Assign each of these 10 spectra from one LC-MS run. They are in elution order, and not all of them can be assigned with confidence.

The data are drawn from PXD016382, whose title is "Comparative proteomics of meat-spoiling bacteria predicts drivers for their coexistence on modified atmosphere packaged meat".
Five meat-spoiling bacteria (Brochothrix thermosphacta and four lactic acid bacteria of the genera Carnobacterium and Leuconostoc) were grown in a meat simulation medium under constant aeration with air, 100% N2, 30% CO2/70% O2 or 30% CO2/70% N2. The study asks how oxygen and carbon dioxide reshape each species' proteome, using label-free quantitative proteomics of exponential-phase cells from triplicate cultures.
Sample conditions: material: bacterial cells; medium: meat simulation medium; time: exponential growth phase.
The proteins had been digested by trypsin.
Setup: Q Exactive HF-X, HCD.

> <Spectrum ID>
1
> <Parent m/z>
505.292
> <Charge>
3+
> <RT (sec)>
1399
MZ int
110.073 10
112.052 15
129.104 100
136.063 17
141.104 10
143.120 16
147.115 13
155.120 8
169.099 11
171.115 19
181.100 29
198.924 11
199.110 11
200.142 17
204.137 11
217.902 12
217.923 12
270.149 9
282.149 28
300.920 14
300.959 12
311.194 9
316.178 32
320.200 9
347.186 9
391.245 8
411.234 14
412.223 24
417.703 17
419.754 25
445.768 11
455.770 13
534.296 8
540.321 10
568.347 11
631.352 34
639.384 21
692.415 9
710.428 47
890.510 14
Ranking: unidentified
Neutral mass: 1512.854 Da

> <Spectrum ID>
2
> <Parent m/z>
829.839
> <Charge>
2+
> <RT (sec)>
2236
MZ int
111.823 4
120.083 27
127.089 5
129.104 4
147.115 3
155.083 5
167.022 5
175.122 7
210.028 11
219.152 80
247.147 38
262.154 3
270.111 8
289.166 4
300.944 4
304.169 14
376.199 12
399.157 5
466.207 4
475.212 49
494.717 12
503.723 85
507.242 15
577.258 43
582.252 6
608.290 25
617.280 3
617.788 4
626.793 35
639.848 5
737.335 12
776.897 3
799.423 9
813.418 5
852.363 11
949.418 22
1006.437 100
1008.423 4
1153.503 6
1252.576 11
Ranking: no peptide assigned
Neutral mass: 1657.663 Da

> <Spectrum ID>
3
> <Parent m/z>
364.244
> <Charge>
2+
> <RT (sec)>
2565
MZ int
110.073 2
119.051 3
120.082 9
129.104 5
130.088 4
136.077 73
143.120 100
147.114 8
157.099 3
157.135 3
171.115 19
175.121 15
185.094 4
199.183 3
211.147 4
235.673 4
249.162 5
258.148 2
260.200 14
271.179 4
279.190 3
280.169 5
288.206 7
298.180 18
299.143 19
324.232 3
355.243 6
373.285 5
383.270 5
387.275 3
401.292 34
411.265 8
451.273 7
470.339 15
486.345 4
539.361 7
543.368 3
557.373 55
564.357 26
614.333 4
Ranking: {"GISPLLK": "85%"}
Bonds covered: 5 of 6; Neutral mass: 726.473 Da
Explained peaks:
* 129.10 = y1-H2O+
* 130.09 = y1-NH3+
* 143.12 = a2+
* 147.11 = y1+
* 157.10 = internal-SP-CO
* 171.12 = b2+
* 185.09 = internal-SP
* 211.15 = internal-PL
* 235.67 = y4++
* 258.15 = b3+
* 260.20 = y2+
* 279.19 = y5++
* 280.17 = internal-ISP-H2O
* 298.18 = internal-ISP
* 324.23 = internal-PLL
* 373.29 = y3+
* 411.27 = internal-ISPL
* 470.34 = y4+
* 539.36 = y5-H2O+
* 557.37 = y5+

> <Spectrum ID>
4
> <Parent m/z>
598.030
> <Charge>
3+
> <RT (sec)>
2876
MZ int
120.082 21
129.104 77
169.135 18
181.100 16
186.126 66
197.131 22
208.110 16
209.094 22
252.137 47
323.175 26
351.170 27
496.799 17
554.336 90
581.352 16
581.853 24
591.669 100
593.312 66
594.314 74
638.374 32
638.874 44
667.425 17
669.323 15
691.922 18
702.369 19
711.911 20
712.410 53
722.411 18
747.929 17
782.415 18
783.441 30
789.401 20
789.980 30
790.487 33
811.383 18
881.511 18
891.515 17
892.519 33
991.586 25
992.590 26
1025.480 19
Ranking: {"NVPVIQVVKPQQAMLK": "60%"}
Neutral mass: 1791.068 Da
Explained peaks:
* 129.10 = y1-H2O+
* 186.13 = a2+
* 691.92 = y12++
* 789.98 = y14++
* 790.49 = y14++ isotope

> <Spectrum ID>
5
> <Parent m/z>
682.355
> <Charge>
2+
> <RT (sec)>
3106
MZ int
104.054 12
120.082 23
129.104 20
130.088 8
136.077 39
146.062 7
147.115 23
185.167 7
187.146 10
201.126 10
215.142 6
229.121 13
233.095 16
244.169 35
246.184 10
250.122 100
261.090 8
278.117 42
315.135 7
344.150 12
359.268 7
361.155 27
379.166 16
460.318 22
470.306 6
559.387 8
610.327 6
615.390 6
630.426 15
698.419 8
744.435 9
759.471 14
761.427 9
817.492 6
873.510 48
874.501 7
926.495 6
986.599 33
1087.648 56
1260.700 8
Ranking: {"LDDFEEAVNLAK": "75%"}
Neutral mass: 1362.695 Da
Explained peaks:
* 120.08 = Imm-F
* 129.10 = y1-H2O+
* 130.09 = y1-NH3+
* 147.12 = y1+
* 201.13 = a2+
* 229.12 = b2+
* 344.15 = b3+
* 615.39 = y6+
* 744.44 = y7+
Likely also present: NYTLNEAVTLVK [z=2] - y2+ 246.18, b2+ 278.12, y3+ 359.27, b3+ 379.17, y4+ 460.32, y5+ 559.39, y6+ 630.43, y7+ 759.47, y8+ 873.51, y9+ 986.60, y10+ 1087.65

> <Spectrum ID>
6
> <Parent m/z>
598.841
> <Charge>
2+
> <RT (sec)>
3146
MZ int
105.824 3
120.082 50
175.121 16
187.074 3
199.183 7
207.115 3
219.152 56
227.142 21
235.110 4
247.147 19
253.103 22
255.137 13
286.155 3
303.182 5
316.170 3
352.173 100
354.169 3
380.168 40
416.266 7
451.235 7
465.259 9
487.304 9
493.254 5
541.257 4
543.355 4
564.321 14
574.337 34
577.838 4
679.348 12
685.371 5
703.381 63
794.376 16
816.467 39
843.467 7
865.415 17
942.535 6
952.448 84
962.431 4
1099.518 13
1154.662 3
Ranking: no reliable match
Neutral mass: 1195.667 Da

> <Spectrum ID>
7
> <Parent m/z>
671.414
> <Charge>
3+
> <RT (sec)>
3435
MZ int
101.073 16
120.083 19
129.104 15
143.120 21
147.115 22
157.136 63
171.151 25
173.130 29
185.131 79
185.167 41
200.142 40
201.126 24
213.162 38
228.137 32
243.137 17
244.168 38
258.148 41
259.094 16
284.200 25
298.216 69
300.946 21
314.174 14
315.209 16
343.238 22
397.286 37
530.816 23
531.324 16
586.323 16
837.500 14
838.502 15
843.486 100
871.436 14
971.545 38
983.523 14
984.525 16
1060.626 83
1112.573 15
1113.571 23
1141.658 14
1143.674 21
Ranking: no confident match
Neutral mass: 2011.220 Da

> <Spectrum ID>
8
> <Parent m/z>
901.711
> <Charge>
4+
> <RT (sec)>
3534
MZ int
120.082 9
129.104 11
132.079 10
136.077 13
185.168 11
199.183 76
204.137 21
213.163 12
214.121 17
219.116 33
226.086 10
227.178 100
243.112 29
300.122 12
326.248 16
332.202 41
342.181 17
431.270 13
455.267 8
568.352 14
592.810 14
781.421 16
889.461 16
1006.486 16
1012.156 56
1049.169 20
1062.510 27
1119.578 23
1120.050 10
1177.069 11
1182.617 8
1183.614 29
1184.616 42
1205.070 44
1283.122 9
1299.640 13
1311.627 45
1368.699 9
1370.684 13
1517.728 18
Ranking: no peptide assigned
Neutral mass: 3602.815 Da

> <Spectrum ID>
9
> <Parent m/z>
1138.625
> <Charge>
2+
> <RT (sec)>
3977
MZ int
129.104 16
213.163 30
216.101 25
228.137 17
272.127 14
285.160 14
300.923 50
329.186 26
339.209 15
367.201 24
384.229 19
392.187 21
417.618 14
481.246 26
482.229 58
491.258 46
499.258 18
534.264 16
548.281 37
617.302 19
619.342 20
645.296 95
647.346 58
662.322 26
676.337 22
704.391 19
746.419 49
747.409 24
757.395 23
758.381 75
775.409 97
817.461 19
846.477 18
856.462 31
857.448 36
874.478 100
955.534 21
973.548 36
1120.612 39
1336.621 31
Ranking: no peptide assigned
Neutral mass: 2275.235 Da

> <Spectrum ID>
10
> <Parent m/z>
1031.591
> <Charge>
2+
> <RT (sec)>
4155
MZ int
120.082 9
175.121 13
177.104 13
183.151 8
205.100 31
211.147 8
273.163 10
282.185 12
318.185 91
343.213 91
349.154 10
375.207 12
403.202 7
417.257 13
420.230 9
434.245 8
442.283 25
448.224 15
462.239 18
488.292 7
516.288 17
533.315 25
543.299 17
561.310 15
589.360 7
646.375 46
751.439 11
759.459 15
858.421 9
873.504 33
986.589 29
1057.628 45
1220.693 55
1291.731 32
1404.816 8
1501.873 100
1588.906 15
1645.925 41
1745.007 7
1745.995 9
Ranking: {"GFIVGSPLAYALNIGFVPAR": "99%"}
Bonds covered: 16 of 19; Neutral mass: 2061.167 Da
Explained peaks:
* 120.08 = Imm-F
* 175.12 = y1+
* 177.10 = a2+
* 183.15 = internal-PL-CO
* 205.10 = b2+
* 211.15 = internal-PL
* 282.19 = internal-PLA
* 318.19 = b3+
* 343.21 = y3+
* 417.26 = b4+
* 442.28 = y4+
* 462.24 = internal-YALN
* 516.29 = internal-PLAYA
* 533.32 = a6+
* 543.30 = b6-H2O+
* 561.31 = b6+
* 646.38 = y6+
* 751.44 = y14++
* 759.46 = y7+
* 873.50 = y8+
* 986.59 = y9+
* 1057.63 = y10+
* 1220.69 = y11+
* 1291.73 = y12+
* 1404.82 = y13+
* 1501.87 = y14+
* 1588.91 = y15+
* 1645.93 = y16+
* 1745.01 = y17+
* 1746.00 = y17+ isotope